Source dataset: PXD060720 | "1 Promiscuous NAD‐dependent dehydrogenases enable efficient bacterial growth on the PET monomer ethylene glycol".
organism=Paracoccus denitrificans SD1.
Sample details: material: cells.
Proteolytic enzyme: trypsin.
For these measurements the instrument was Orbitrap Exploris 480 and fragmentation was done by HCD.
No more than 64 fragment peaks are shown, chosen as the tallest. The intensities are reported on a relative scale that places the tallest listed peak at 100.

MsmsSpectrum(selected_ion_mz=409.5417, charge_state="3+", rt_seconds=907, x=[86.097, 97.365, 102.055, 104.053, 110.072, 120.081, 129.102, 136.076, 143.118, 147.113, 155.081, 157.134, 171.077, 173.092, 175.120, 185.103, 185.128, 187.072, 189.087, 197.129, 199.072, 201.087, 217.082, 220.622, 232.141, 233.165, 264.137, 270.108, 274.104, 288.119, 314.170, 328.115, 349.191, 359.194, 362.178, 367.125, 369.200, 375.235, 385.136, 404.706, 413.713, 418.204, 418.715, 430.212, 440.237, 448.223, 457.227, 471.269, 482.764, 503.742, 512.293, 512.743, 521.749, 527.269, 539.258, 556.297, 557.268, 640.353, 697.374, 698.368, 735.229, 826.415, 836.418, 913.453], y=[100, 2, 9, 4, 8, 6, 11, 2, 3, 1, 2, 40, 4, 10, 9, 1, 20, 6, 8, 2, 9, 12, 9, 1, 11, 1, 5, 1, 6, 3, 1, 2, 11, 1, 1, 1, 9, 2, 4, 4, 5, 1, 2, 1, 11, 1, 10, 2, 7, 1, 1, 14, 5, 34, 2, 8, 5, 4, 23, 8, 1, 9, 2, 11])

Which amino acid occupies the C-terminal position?
Arginine, i.e. R.

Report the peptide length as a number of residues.
A total of 12 residues.

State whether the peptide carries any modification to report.
Modifications to report: none.

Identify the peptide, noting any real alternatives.
LAESEGLSAHGR
Confidence in the match: 99%

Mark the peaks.
175.120 y1; 232.141 y2; 369.200 y3; 185.103 y3^2; 440.237 y4; 220.622 y4^2; 527.269 y5; 264.137 y5^2; 640.353 y6; 697.374 y7; 349.191 y7^2; 826.415 y8; 413.713 y8^2; 913.453 y9; 457.227 y9^2; 521.749 y10^2; 557.268 y11^2; 185.128 b2; 314.170 b3; 404.706 y8-H2O^2; 448.223 y9-H2O^2; 512.743 y10-H2O^2; 157.134 a2; 173.092 int(AE-CO); 187.072 int(EG); 189.087 int(ES-CO); 199.072 int(ES-H2O); 201.087 int(AE); 217.082 int(ES); 270.108 int(AES-H2O); 274.104 int(SEG); 288.119 int(AES); 86.097 imm L/I; 102.055 imm E; 110.072 imm H

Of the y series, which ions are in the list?
y1, y2, y3, y4, y5, y6, y7, y8, y9, y10 and y11.